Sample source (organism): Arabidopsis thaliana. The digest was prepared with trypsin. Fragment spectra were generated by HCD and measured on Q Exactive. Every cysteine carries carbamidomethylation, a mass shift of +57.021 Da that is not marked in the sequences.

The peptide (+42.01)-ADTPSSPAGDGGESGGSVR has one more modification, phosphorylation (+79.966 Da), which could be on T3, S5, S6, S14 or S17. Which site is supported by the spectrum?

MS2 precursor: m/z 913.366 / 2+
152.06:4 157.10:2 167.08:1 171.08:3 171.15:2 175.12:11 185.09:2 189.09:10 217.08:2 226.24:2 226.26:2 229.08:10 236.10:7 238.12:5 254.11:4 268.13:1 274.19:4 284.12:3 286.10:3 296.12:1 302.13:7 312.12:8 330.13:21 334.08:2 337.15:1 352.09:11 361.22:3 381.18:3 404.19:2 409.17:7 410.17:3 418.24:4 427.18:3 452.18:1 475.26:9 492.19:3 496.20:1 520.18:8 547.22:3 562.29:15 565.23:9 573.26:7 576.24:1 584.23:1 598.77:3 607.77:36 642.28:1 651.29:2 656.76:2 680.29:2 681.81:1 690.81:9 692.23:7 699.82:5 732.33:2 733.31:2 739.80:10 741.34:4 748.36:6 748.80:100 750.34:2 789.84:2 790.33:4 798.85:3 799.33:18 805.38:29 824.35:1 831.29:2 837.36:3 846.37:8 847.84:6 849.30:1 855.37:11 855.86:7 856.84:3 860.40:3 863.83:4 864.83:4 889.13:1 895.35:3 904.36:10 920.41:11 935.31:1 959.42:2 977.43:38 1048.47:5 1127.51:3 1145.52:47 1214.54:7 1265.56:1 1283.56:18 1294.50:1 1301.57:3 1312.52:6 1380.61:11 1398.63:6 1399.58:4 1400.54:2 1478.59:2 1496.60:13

With the modification on S6 there is a fit to y14^2 at 656.76 and y14 at 1312.52; with it on S5 there is not. For b3 at 330.13, y16^2 at 748.80 and y16 at 1496.60, S6 gives a match and placement on T3 gives none. Ion(s) y9 at 805.38, y11 at 977.43 and y13 at 1145.52: match for S6, no match for S14. The modification is on S6: (+42.01)-ADTPSS(+79.97)PAGDGGESGGSVR.

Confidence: confident, 99%
Assignments: 175.12: y1 +R, 274.19: y2 +V, 361.22: y3 +S, 418.24: y4 +G, 475.26: y5 +G, 562.29: y6 +S, 748.36: y8 +GE, 805.38: y9 +G, 920.41: y10 +D, 977.43: y11 +G, 1048.47: y12 +A, 1145.52: y13 +P, 573.26: y13^2, 1312.52: y14 +S(+79.97), 656.76: y14^2, 1496.60: y16 +PS, 748.80: y16^2, 799.33: y17^2 +T, 856.84: y18^2 +D, 229.08: b2 +(+42.01)-AD, 330.13: b3 +T, 427.18: b4 +P, 849.30: b8, 959.42: y11-H2O, 1127.51: y13-H2O, 1214.54: y14-H3PO4, 1294.50: y14-H2O, 607.77: y14-H3PO4^2, 1301.57: y15-H3PO4, 651.29: y15-H3PO4^2, 1398.63: y16-H3PO4, 1478.59: y16-H2O, 699.82: y16-H3PO4^2, 739.80: y16-H2O^2, 750.34: y17-H3PO4^2, 847.84: y18-H2O^2, 312.12: b3-H2O, 409.17: b4-H2O, 496.20: b5-H2O, 680.29: b7-H3PO4, 831.29: b8-H2O, 302.13: a3, 904.36: precursor-H2O^2, 157.10: int(PS-CO), 167.08: int(PS-H2O), 185.09: int(PS), 189.09: int(DT-CO), 217.08: int(DT), 334.08: int(PSS(+79.97)-H2O), 352.09: int(PSS(+79.97)), 520.18: int(PSS(+79.97)PA)